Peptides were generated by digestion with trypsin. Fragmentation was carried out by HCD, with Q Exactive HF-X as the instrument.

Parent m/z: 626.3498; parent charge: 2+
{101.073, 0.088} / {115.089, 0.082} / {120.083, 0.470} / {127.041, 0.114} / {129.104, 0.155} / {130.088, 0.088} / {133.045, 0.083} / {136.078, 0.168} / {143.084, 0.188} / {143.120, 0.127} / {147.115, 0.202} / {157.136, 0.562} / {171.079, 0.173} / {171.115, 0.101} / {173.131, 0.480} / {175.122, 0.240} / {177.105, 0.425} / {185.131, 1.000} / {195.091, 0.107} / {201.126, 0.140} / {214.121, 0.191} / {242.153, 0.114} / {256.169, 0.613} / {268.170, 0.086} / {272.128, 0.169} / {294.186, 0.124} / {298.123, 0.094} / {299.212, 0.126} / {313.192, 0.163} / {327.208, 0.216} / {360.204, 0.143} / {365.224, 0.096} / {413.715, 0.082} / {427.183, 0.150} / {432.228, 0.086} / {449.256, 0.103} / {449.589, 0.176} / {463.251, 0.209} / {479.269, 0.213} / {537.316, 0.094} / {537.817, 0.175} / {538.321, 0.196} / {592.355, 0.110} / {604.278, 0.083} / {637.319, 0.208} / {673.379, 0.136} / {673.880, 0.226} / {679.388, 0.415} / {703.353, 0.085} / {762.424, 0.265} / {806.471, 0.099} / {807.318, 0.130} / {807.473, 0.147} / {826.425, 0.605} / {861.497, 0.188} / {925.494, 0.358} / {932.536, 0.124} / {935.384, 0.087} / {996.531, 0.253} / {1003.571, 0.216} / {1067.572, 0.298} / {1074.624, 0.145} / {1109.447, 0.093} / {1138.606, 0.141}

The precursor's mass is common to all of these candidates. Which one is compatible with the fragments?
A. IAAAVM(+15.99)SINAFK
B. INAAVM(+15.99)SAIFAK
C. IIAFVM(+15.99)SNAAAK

The answer is A. Counting the matched b and y ions gives 16 for A, 4 for B and 2 for C.

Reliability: 99%
Annotated peaks: 115.09 AA-28 internal, 120.08 imm(F), 129.10 y(1)-18, 130.09 y(1)-17, 143.08 AA internal, 143.12 AV-28 internal, 147.12 y(1), 157.14 a(2), 171.12 AV internal, 173.13 SI-28 internal, 185.13 b(2), 201.13 SI internal, 214.12 AAA internal, 242.15 AAV internal, 256.17 b(3), 294.19 y(2), 299.21 a(4), 313.19 AAAV internal, 327.21 b(4), 365.22 y(3), 413.72 y(7)^2, 463.25 y(8)^2, 479.27 y(4), 592.36 y(5), 679.39 y(6), 762.42 y(7)-64, 826.43 y(7), 861.50 y(8)-64, 925.49 y(8), 932.54 y(9)-64, 996.53 y(9), 1003.57 y(10)-64, 1067.57 y(10), 1138.61 y(11)